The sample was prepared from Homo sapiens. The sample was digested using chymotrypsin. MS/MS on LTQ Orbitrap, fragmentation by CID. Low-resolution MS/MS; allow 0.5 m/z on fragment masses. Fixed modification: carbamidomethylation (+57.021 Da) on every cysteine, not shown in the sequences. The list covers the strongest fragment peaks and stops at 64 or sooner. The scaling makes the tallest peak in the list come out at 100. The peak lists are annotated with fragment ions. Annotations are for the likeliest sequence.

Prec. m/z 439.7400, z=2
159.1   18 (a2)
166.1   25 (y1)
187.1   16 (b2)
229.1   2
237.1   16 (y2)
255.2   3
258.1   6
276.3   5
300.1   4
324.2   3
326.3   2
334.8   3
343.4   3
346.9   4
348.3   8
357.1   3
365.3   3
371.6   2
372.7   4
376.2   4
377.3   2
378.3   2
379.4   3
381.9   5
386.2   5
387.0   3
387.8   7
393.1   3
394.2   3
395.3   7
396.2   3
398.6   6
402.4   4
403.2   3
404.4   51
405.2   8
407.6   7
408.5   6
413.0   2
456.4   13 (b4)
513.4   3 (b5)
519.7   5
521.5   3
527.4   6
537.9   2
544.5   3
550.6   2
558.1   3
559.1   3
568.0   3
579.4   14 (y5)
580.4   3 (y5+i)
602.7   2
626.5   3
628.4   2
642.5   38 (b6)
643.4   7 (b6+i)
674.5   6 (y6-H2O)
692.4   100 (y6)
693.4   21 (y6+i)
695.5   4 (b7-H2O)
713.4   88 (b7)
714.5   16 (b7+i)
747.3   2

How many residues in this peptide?
Residues: 8.

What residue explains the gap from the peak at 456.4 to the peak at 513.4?
They sit 57.0 apart, and that matches glycine (G) (residue mass 57.0).

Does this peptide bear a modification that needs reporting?
No reportable modification.

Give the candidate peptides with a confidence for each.
SVIRGEAF
Conf.: very high, 99%